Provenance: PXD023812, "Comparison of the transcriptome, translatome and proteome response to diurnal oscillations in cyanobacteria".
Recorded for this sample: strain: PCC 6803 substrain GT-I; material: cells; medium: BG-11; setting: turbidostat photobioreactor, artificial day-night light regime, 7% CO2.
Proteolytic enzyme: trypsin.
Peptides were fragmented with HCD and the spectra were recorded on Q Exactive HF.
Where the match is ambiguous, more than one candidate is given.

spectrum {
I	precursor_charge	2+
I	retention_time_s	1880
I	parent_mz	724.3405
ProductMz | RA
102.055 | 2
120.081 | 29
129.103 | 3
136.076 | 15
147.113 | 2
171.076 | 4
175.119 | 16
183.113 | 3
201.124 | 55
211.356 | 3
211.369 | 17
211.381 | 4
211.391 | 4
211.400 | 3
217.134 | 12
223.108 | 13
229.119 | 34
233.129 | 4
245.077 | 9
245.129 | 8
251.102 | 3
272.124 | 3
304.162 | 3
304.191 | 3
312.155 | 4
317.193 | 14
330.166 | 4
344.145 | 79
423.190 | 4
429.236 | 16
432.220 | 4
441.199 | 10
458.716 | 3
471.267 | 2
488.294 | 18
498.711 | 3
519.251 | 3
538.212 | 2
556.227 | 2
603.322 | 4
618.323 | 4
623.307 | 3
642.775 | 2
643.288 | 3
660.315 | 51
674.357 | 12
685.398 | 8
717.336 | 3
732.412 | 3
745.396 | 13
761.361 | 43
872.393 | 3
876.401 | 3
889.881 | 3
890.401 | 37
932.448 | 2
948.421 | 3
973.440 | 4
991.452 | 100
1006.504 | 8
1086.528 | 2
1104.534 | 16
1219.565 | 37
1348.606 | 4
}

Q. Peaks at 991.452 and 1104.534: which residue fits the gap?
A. It works out to 113.082, which fits leucine or isoleucine (L/I) (residue mass 113.084).

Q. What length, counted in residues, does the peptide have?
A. Residues: 12.

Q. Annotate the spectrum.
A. imm. E at 102.055, y1+ at 175.119, a2+ at 201.124, b2+ at 229.119, Q[Deamidated]D internal at 245.077, y2+ at 304.162, DIT-H2O internal at 312.155, DIT internal at 330.166, b3+ at 344.145, y5-NH3+ at 643.288, y5+ at 660.315, y6+ at 761.361, y7-H2O+ at 872.393, y7+ at 890.401, y8-H2O+ at 973.440, y8+ at 991.452, y9-H2O+ at 1086.528, y9+ at 1104.534, y10+ at 1219.565, y11+ at 1348.606

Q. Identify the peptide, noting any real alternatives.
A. VQ[Deamidated]DITETPC[Carbamidomethyl]VER (99%)

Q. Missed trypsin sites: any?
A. The peptide contains none.

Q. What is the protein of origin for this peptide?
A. Acetolactate synthase small subunit (ilvH, Q55141), residues 73 to 84.